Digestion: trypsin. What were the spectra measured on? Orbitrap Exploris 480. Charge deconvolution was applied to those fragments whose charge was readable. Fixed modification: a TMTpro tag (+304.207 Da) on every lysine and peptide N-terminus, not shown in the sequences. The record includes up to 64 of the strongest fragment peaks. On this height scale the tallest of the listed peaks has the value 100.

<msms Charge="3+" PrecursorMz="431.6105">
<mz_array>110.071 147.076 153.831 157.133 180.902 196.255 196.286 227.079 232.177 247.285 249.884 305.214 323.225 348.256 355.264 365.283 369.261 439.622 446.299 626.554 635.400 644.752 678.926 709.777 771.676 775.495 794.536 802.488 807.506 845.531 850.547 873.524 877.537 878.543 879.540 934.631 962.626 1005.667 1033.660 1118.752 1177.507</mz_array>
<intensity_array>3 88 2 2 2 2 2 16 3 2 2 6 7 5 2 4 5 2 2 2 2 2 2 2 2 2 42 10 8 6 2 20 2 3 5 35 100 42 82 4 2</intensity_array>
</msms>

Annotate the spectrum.
* 147.076 = y1+
* 369.261 = b1++
* 794.536 = b2+
* 446.299 = b3++
* 962.626 = b4+
* 1033.660 = b5+
* 934.631 = a4+
* 1005.667 = a5+
* 305.214 = tag ion

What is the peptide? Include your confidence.
1. KGPAAIQ: 0.95

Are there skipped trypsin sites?
Count: 1. Location: after K1.

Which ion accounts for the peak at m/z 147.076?
The ion y1+ accounts for m/z 147.076: the last residue (Q), charge 1+.